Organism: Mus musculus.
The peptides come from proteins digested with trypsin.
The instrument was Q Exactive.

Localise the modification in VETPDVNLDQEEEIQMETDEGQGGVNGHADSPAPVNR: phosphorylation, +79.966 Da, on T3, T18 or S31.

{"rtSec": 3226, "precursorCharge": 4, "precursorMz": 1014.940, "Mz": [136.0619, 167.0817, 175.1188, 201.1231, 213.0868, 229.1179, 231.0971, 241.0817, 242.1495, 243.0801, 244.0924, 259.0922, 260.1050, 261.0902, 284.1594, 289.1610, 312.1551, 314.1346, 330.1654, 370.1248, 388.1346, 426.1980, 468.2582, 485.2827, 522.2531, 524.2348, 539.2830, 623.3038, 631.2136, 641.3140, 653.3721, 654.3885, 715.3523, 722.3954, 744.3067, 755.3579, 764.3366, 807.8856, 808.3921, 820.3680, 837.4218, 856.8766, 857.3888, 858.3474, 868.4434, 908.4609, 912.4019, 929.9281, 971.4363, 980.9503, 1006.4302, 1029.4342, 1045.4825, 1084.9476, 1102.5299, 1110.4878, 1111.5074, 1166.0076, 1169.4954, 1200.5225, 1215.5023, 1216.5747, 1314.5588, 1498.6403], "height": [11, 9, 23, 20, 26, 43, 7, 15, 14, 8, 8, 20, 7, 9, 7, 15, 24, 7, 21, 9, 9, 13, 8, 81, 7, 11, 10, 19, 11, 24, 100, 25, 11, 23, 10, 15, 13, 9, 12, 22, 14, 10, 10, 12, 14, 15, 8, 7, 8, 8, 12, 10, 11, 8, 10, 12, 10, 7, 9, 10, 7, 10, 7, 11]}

It sits on S31: VETPDVNLDQEEEIQMETDEGQGGVNGHADS(ph)PAPVNR. Judged by y15++ at 764.3366, y7 at 820.3680 and y9 at 1006.4302, the fit is to S31 and not to T18. The ion evidence from b3 at 330.1654, b6 at 641.3140 and y7 at 820.3680 matches a modified S31 and not a modification on T3.

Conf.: very high, 99%
Annotated peaks:
m/z 175.1188: y1
m/z 201.1231: a2
m/z 213.0868: internal-PD
m/z 229.1179: b2
m/z 231.0971: internal-ET
m/z 241.0817: internal-EE-H2O
m/z 242.1495: internal-IQ
m/z 243.0801: internal-ME-H2O
m/z 244.0924: internal-DQ
m/z 259.0922: internal-EE
m/z 260.1050: internal-QM
m/z 261.0902: internal-ME
m/z 289.1610: y2
m/z 312.1551: b3-H2O
m/z 314.1346: internal-TPD
m/z 330.1654: b3
m/z 370.1248: internal-EEE-H2O
m/z 388.1346: internal-EEE
m/z 426.1980: internal-PDVN
m/z 468.2582: y4-NH3
m/z 485.2827: y4
m/z 524.2348: b5-H2O
m/z 539.2830: internal-PDVNL
m/z 623.3038: b6-H2O
m/z 641.3140: b6
m/z 653.3721: y6
m/z 715.3523: y15-H3PO4++
m/z 722.3954: y7-H3PO4
m/z 755.3579: b7
m/z 764.3366: y15++
m/z 807.8856: y17-H3PO4++
m/z 808.3921: y17-H3PO4++ iso1
m/z 820.3680: y7
m/z 837.4218: y8-H3PO4
m/z 856.8766: y17++
m/z 868.4434: b8
m/z 908.4609: y9-H3PO4
m/z 912.4019: y18-H2O++
m/z 929.9281: y19-H3PO4++
m/z 1006.4302: y9
m/z 1029.4342: y20++
m/z 1084.9476: y21-H2O++
m/z 1102.5299: y11-H3PO4
m/z 1110.4878: y22-H3PO4++
m/z 1200.5225: y11
m/z 1216.5747: y12-H3PO4
m/z 1314.5588: y12
m/z 1498.6403: b13